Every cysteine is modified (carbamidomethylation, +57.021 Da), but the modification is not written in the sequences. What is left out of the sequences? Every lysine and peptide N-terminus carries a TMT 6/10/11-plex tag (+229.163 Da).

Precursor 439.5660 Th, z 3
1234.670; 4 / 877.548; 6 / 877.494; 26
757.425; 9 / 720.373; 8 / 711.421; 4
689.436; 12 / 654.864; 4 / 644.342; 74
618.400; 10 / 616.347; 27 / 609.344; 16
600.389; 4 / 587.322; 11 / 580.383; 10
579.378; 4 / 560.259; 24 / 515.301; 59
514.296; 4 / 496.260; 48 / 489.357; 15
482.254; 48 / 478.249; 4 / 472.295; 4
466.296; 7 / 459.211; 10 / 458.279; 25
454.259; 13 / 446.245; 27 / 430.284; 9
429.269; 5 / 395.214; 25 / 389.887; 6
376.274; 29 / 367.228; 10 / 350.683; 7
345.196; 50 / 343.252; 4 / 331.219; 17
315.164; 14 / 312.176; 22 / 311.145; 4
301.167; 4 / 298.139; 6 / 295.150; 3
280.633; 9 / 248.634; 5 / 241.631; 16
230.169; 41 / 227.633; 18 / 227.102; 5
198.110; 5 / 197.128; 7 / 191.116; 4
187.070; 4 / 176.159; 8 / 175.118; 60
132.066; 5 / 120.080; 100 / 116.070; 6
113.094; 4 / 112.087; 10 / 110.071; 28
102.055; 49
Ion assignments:
175.118 y1 +R
312.176 y2 +H
459.211 y3 +M(+15.99)
560.259 y4 +T
280.633 y4^2+
345.196 b1 +D
458.279 b2 +L
515.301 b3 +G
644.342 b4 +E
757.425 b5 +L
295.150 y2-17
395.214 y3-64
496.260 y4-64
248.634 y4-64^2+
609.344 y5-64
430.284 a2
616.347 a4
102.055 E immonium
110.071 H immonium
112.087 R-17 immonium
230.169 tag ion
Top hit: DLGELTM(+15.99)HR - 99%
Modifications: oxidation on M7 | Molecular formula: C52[13C]4H94N15[15N]O18S | Calculated monoisotopic mass: 1315.6757 Da | Precursor mass error: +0.3 ppm | Explained intensity: 54% | Backbone bonds with an ion: 8 of 8 | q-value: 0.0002

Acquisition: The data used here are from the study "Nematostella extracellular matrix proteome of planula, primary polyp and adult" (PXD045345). The sample derives from Nematostella vectensis. Sample conditions: material: decellularized mesoglea (extracellular matrix). enzyme=trypsin. Instrument of acquisition: Q Exactive.